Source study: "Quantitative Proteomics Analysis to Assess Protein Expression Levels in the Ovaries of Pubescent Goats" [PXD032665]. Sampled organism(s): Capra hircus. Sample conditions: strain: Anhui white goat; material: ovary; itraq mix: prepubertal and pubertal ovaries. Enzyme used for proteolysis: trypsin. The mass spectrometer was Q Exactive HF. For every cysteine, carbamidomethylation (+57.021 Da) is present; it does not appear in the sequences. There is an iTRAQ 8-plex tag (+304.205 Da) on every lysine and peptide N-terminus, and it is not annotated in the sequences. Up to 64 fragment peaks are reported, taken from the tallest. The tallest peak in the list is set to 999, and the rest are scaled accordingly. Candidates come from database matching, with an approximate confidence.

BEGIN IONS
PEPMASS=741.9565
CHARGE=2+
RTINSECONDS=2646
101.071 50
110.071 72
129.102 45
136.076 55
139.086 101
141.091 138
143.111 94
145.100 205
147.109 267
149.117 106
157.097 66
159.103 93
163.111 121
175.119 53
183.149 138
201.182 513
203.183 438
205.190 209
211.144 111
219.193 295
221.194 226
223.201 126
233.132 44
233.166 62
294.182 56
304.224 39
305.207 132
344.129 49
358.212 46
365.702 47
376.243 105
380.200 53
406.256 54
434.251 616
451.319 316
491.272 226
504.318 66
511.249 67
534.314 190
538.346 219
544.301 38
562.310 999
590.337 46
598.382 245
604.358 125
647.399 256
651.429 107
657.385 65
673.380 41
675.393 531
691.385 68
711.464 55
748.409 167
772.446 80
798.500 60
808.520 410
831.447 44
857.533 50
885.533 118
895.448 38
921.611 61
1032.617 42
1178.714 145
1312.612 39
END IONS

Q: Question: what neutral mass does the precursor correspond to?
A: With 1.00728 as the proton mass, (m/z − 1.00728) × 2 = 1481.898 Da.

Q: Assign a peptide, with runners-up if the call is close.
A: EQLPIFK [99%]

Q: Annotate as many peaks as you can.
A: y1 at 451.319 | y2 at 598.382 | y3 at 711.464 | y4 at 808.520 | y5 at 921.611 | b1 at 434.251 | b2 at 562.310 | b3 at 675.393 | b4 at 772.446 | b5 at 885.533 | b6 at 1032.617 | b2-18 at 544.301 | b3-18 at 657.385 | a1 at 406.256 | a2 at 534.314 | a3 at 647.399 | a5 at 857.533 | internal LP-28 at 183.149 | internal LP at 211.144 | internal PIF at 358.212 | imm Q at 101.071
Likely co-fragmented peptide: ADLSGM(+15.99)SGASDLFISK (3+), giving b2 at 491.272 | y2 at 538.346 | b3 at 604.358 | y3 at 651.429 | b4 at 691.385 | b5 at 748.409 | y4 at 798.500 | b6 at 895.448